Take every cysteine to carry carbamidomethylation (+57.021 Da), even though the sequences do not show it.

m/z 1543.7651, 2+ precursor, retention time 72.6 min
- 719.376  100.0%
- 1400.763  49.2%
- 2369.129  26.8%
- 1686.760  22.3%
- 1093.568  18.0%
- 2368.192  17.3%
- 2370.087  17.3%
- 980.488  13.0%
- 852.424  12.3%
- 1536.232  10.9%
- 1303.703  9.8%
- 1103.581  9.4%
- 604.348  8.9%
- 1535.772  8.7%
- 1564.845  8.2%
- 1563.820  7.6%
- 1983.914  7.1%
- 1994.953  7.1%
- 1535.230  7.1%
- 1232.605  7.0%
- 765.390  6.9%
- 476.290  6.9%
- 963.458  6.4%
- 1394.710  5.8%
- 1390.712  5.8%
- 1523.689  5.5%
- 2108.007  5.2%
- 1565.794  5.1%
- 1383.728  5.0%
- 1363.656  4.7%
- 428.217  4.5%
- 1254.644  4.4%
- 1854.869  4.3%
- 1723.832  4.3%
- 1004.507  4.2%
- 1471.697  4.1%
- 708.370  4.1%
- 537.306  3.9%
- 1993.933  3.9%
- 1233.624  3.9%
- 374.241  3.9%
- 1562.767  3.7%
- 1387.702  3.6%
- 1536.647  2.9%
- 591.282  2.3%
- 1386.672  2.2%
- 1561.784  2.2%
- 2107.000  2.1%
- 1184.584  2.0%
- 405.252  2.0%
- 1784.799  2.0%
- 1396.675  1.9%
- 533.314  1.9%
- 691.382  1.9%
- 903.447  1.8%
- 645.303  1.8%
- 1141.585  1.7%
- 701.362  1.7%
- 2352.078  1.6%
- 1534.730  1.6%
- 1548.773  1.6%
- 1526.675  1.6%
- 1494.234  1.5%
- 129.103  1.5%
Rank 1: KYLAGADPSTVEMCYPPIIQSGGNYNLK (confidence 0.99)
Chemical formula: C137H212N34O43S2
Precursor mass error: +8.7 ppm
Explained intensity: 69%
Taxon: Homo sapiens
Observed mass: 3085.516 Da
Order not fixed by the main ion series: K1-L3, P8-S9, P17-I18, G23-N24, N26-K28
Identified fragments:
129.103 y1-H2O
374.241 y3
405.252 b3
476.290 b4
533.314 b5
537.306 y4
604.348 b6
691.382 a7
701.362 b7-H2O
708.370 y6
719.376 b7
765.390 y7
852.424 y8
903.447 b9
963.458 y9-NH3
980.488 y9
1004.507 b10
1093.568 y10
1103.581 b11
1184.584 y21²⁺
1232.605 b12
1303.703 y12
1363.656 b13
1383.728 y13-NH3
1400.763 y13
1523.689 b14
1534.730 p-H2O²⁺
1535.230 p-NH3²⁺
1563.820 y14
1686.760 b15
1723.832 y15
1854.869 y16
1983.914 y17
1993.933 b18
1994.953 b18 isotope
2107.000 b19

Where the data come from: In terms of species, the sample is from Homo sapiens. Experimental condition: extract: whole proteome; method: triplex SILAC (light/medium/heavy), basic reversed-phase fractionation, Q Exactive; silac mix: light DMSO, medium lenalidomide 1 uM, heavy lenalidomide 10 uM; fraction: 16. Digestion: trypsin. MS2 fragmentation method: HCD.